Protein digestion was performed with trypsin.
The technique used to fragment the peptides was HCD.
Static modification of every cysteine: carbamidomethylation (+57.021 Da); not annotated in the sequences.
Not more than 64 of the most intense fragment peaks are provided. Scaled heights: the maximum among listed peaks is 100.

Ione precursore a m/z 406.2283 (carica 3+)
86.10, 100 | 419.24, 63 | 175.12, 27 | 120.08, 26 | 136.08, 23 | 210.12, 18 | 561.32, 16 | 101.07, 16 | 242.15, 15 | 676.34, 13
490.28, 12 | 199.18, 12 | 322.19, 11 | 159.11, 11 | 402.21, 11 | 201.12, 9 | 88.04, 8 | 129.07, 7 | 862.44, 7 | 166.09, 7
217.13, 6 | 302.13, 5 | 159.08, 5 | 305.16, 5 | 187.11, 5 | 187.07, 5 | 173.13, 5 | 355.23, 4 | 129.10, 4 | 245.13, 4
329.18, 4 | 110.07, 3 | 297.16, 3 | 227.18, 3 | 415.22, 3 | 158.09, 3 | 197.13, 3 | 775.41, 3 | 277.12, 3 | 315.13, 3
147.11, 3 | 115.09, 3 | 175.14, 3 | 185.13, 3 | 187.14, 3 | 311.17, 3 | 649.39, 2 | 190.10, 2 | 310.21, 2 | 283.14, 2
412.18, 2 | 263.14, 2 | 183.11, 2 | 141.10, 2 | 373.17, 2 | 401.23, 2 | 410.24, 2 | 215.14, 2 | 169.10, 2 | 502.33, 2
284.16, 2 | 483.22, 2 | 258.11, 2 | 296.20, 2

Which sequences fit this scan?
GAIISVDAAPFR (near certain, 99%)

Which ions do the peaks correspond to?
immonium L/I = 86.10, immonium D = 88.04, a2 = 101.07, immonium F = 120.08, b2 = 129.07, int(AP-CO) = 141.10, y1-NH3 = 158.09, int(DA-CO) = 159.08, int(SV-CO) = 159.11, int(AP) = 169.10, int(IS-CO) = 173.13, y1 = 175.12, int(IS-H2O) = 183.11, int(AI) = 185.13, int(DA) = 187.07, int(SV) = 187.11, int(II-CO) = 199.18, int(IS) = 201.12, y3 2+ = 210.12, int(PF-CO) = 217.13, int(II) = 227.18, b3 = 242.15, int(PF) = 245.13, int(DAA) = 258.11, int(SVD) = 302.13, y2-NH3 = 305.16, y2 = 322.19, b4 = 355.23, int(SVDA) = 373.17, y3-H2O = 401.23, y3-NH3 = 402.21, int(ISVD) = 415.22, y3 = 419.24, y4 = 490.28, y5 = 561.32, y6 = 676.34, y7 = 775.41, y8 = 862.44